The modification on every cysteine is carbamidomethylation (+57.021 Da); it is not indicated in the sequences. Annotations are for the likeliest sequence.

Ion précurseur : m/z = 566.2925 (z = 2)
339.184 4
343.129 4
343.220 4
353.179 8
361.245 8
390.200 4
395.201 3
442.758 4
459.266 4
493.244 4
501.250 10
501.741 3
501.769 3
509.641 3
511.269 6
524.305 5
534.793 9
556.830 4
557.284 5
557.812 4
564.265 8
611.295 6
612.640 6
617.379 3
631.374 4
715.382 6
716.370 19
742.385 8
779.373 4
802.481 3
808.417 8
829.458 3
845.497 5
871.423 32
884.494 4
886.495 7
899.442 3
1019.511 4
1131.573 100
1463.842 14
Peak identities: 361.245 -> y2 +K(hib)K, 524.305 -> y3 +Y, 742.385 -> y5 +M(ox)A, 871.423 -> y6 +E, 390.200 -> b3 +LFE, 493.244 -> b7(2+), 557.284 -> precursor-18(2+), 1131.573 -> precursor
Suggested sequence: LFEM(ox)AYK(hib)K [likely, 75%]; or LFEM(ox)AYKK(hib) [long shot, 10%]
Positional isomers that this scan does not fully resolve.
From protein: Stress-70 protein, mitochondrial (Hspa9, P38647) | Protein's organism: Mus musculus

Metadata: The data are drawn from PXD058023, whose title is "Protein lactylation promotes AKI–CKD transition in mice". Origin (species): Mus musculus. The sample: material: kidney. Digestion enzyme: trypsin. Mass spectrometer used: timsTOF Pro. Charge deconvolution was applied to those fragments whose charge was readable.